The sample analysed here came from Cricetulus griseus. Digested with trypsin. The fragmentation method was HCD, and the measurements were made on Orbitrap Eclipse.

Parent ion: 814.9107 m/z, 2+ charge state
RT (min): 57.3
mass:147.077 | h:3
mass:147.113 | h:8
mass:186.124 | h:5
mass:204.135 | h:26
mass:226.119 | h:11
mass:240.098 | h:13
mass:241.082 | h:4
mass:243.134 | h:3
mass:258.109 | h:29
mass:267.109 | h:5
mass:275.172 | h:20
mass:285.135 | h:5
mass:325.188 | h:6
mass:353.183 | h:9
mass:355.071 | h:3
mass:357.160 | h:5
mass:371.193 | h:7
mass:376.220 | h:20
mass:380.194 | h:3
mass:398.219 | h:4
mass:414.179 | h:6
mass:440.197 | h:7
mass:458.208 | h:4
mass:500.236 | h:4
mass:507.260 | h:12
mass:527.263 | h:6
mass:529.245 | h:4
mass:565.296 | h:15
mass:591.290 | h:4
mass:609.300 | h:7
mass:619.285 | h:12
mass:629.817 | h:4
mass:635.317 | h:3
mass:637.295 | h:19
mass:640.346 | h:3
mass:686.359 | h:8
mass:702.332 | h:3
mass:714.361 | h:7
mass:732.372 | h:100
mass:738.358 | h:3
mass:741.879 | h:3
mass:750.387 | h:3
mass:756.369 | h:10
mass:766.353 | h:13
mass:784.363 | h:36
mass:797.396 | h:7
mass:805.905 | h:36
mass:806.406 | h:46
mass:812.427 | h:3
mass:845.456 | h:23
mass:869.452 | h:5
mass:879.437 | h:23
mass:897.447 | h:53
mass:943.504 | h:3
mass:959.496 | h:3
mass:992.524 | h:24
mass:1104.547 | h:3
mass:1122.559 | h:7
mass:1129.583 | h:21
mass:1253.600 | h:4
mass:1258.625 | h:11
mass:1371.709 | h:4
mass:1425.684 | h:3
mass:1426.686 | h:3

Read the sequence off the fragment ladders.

Precursor: m/z 814.9107; charge: 2+; neutral mass: 1627.807 Da.

y ions: C-terminus first, starting mass water plus a proton (19.018):
y1 147.113: +128.095 = K
y2 204.135: +57.022 = G
y3 275.172: +71.037 = A
y4 376.220: +101.048 = T
y5 507.260: +131.040 = M
y6 635.317: +128.057 = Q
y7 732.372: +97.055 = P
y8 845.456: +113.084 = L/I
y9 992.524: +147.068 = F
y10 1129.583: +137.059 = H
y11 1258.625: +129.042 = E
y12 1371.709: +113.084 = L/I
From the final y ion to the whole peptide (MH+): 257.11 = tentatively A + W, or E + Q, order unknown

Here is the b series, read from the N-terminus and starting from a proton (1.007):
b2 258.109: +257.102 = tentatively A + W, or C(+57.02) + P, or E + Q, order unknown
b3 371.193: +113.084 = L/I
b4 500.236: +129.043 = E
b5 637.295: +137.059 = H
b6 784.363: +147.068 = F
b7 897.447: +113.084 = L/I
b9 1122.559: +225.112 = tentatively P + Q, order unknown
b10 1253.600: +131.041 = M
b12 1425.684: +172.084 = tentatively A + T, order unknown
What remains between the final b ion and the whole peptide (MH+, less water)? 185.12 = tentatively G + K, order unknown

What the steps support is [257.102]LEHFLPQMTAGK; they leave the rest open. Any L could be I.

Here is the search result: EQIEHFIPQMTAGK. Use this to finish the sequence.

257.102 Da is EQ, whose residues add up to 257.101.
Total: 1627.803 Da calculated, 1627.807 Da from the precursor.

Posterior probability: 99%
Annotated peaks: y1 (147.113); y2-H2O (186.124); y2 (204.135); int PQ (226.119); b2-H2O (240.098); b2-NH3 (241.082); int IE (243.134); b2 (258.109); int EH (267.109); y3 (275.172); int HF (285.135); b3-H2O (353.183); int PQM (357.160); b3 (371.193); y4 (376.220); int IEH (380.194); int HFI (398.219); int EHF (414.179); int PQMT (458.208); b4 (500.236); y5 (507.260); int IEHF (527.263); int PQMTA (529.245); y10^2 (565.296); a5 (609.300); b5-H2O (619.285); y11^2 (629.817); y6 (635.317); b5 (637.295); y12^2 (686.359); y7-H2O (714.361); y7 (732.372); y13-NH3^2 (741.879); y13^2 (750.387); a6 (756.369); b6-H2O (766.353); b6 (784.363); precursor-H2O^2 (805.905); precursor-H2O^2 13C (806.406); y8 (845.456); a7 (869.452); b7-H2O (879.437); b7 (897.447); y9 (992.524); b9-H2O (1104.547); b9 (1122.559); y10 (1129.583); b10 (1253.600); y11 (1258.625); y12 (1371.709); b12 (1425.684); b12 13C (1426.686)